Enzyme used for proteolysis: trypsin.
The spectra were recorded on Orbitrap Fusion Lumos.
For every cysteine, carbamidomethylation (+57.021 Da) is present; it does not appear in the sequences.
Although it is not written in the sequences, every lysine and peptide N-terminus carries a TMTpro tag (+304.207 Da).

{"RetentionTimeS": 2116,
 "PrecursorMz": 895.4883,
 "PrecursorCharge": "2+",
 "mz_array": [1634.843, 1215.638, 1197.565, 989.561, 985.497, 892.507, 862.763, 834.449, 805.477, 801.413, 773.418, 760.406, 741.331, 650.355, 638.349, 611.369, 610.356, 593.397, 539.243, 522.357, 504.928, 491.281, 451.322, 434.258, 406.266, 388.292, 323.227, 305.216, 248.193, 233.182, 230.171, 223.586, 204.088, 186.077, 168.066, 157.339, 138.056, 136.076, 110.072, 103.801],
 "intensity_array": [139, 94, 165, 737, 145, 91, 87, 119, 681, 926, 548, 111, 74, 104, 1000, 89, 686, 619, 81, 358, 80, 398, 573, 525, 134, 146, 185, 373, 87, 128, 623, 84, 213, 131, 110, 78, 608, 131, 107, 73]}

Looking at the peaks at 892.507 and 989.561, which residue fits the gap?
Measured gap 97.054 versus residue mass 97.053: a match to proline (P).

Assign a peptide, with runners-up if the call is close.
EGFYPSPDAAK
Confidence in the match: 99%

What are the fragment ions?
638.349 (b3) | 801.413 (b4) | 989.561 (y7) | 610.356 (a3) | 805.477 (y5) | 593.397 (y3) | 451.322 (y1) | 773.418 (a4) | 434.258 (b1) | 491.281 (b2) | 305.216 (whole tag) | 522.357 (y2) | 1197.565 (b8) | 985.497 (b6) | 406.266 (a1) | 136.076 (immonium Y) | 650.355 (y9(2+)) | 892.507 (y6)

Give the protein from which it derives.
Multiple epidermal growth factor-like domains protein 9 (Megf9, Q8BH27), residues 332 to 342.

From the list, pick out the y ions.
y1, y2, y3, y5, y6, y7 and y9.

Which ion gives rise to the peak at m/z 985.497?
m/z: 985.497 | Ion: b6 | Description: the first 6 residues (EGFYPS), charge 1+